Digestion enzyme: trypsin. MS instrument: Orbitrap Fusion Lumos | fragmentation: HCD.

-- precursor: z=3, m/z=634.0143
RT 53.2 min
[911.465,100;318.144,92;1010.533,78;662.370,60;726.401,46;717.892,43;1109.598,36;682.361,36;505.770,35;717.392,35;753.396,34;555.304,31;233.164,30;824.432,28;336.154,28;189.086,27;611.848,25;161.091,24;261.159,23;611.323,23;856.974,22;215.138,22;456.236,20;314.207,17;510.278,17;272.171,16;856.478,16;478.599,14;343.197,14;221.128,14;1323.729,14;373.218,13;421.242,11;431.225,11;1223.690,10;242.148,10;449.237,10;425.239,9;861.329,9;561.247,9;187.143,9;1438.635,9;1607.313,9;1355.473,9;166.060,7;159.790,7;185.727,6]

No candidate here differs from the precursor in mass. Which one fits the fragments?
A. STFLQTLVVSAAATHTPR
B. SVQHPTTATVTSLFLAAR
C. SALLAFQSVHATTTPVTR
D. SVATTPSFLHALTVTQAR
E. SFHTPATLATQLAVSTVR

STFLQTLVVSAAATHTPR, choice A.

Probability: 99%
Assignments:
ion	m/z
a2	161.091
internal-TL-CO	187.143
b2	189.086
internal-TL	215.138
internal-FL-CO	233.164
internal-LQ	242.148
internal-FL	261.159
y2	272.171
internal-TLV	314.207
b3-H2O	318.144
b3	336.154
internal-LQT	343.197
y3	373.218
a4	421.242
b4-H2O	431.225
b4	449.237
y9++	456.236
y10++	505.770
y4	510.278
y11++	555.304
y5	611.323
y12++	611.848
y13++	662.370
y6	682.361
y14-H2O++	717.392
y14-NH3++	717.892
y14++	726.401
y7	753.396
y8	824.432
y16++	856.478
y16++ iso1	856.974
y9	911.465
y10	1010.533
y11	1109.598
y13	1323.729